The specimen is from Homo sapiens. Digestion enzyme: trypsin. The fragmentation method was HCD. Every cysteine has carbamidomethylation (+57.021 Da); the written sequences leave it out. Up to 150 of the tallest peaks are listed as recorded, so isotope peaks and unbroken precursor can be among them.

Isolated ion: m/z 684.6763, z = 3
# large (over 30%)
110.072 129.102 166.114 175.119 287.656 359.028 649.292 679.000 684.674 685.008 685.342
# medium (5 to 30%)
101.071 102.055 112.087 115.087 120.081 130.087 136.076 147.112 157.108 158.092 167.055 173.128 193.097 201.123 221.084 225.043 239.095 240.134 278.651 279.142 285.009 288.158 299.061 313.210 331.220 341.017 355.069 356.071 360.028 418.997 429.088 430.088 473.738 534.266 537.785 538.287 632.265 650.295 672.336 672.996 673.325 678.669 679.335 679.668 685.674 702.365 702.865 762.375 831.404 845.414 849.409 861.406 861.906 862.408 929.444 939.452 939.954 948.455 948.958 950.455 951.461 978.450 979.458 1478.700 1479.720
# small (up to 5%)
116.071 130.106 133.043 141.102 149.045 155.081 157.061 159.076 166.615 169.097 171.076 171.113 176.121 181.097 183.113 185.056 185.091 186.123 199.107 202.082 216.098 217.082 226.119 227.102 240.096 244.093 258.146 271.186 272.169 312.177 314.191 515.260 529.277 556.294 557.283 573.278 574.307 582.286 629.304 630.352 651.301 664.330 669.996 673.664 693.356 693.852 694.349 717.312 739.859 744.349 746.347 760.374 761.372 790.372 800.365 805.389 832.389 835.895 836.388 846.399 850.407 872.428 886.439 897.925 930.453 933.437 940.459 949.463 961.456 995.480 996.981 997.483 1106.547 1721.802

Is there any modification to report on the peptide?
No modifications to list.

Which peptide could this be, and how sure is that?
RTFEDISEKGSLDQDRR (prob. 0.99)

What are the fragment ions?
Q immonium 101.07, E immonium 102.06, R-NH3 immonium 112.09, F immonium 120.08, y1-H2O 157.11, y1-NH3 158.09, y2++ 166.11, y2++ iso1 166.62, internal IS-CO 173.13, y1 175.12, y1 iso1 176.12, internal IS-H2O 183.11, internal KG 186.12, internal IS 201.12, internal DQ-CO 216.10, internal SE 217.08, internal EK-H2O 240.13, internal DQ 244.09, internal EK 258.15, y4-H2O++ 278.65, y4-NH3++ 279.14, y4++ 287.66, y4++ iso1 288.16, y2-H2O 313.21, y2-NH3 314.19, y2 331.22, y8++ 473.74, y9-NH3++ 529.28, b4 534.27, y9++ 537.79, y9++ iso1 538.29, y4-H2O 556.29, y4-NH3 557.28, b10-H2O++ 573.28, y4 574.31, b10++ 582.29, b5-NH3 632.27, b5 649.29, b5 iso1 650.30, b5 iso2 651.30, p-H2O+++ 678.67, p-NH3+++ 679.00, p-NH3+++ iso1 679.34, p-NH3+++ iso2 679.67, p+++ 684.67, p+++ iso1 685.01, p+++ iso2 685.34, p+++ iso3 685.67, y12-H2O++ 693.36, y12-H2O++ iso1 693.85, y12-H2O++ iso2 694.35, y12++ 702.37, y12++ iso1 702.87, b13++ 739.86, b6 762.38, b7-H2O 831.40, b7-NH3 832.39, b7 849.41, b7 iso1 850.41, b15++ 861.41, b15++ iso1 861.91, b15++ iso2 862.41, y7-NH3 872.43, y15++ 897.93, y8-NH3 929.44, y8-NH3 iso1 930.45, b16++ 939.45, b16++ iso1 939.95, b16++ iso2 940.46, y16++ 948.46, y16++ iso1 948.96, y16++ iso2 949.46, a8 950.46, a8 iso1 951.46, b8 978.45, b8 iso1 979.46, b9 1106.55, b13 1478.70, b15 1721.80

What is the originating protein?
Glutathione synthetase (GSS, P48637), residues 237 to 253.

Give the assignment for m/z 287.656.
m/z 287.656 corresponds to y4++, i.e. the last 4 residues (QDRR), charge 2+.